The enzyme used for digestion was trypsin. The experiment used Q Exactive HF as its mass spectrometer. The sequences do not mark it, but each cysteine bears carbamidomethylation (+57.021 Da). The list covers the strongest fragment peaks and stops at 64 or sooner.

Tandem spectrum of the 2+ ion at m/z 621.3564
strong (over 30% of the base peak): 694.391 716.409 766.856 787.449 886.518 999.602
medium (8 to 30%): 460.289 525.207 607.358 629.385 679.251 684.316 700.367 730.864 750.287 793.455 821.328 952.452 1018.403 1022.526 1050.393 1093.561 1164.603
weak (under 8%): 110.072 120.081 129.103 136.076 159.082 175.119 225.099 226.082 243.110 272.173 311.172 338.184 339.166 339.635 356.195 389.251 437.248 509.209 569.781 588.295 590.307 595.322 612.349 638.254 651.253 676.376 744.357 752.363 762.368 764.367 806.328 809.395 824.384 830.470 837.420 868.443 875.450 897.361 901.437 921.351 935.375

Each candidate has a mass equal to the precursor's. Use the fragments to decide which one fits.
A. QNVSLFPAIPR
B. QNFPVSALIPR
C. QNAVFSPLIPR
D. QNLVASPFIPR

Best fit: D
The matched b and y ions number 4 for A, 5 for B, 5 for C and 9 for D.

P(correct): 99%
Fragment matches:
Imm-F: 120.081
y1: 175.119
b2-H2O: 225.099
b2-NH3: 226.082
b2: 243.110
y2: 272.173
b3-H2O: 338.184
b3-NH3: 339.166
b3: 356.195
b4-H2O: 437.248
b6-H2O: 595.322
p-H2O^2+: 612.349
y5: 629.385
y6: 716.409
y7: 787.449
y8: 886.518
y9: 999.602